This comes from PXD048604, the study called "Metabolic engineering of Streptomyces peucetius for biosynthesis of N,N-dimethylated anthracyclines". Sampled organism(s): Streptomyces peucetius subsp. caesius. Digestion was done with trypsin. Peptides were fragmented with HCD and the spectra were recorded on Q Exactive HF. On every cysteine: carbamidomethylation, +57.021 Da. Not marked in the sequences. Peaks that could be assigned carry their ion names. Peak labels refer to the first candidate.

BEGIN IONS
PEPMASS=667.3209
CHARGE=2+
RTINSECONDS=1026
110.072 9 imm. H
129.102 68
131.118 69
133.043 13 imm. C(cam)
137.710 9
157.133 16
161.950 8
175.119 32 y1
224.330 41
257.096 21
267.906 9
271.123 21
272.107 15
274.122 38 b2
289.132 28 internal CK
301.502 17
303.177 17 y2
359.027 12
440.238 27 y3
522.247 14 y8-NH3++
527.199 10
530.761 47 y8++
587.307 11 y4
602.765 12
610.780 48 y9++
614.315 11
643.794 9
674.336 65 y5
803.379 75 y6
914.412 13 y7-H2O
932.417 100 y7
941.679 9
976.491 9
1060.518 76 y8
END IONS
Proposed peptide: ICKEESFHQR (very strong)
Modified residues: only the fixed ones
Theoretical neutral mass: 1332.6245 Da
Matched intensity: 62%
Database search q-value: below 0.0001
Precursor neutral mass: 1332.627 Da
Order taken from the database: none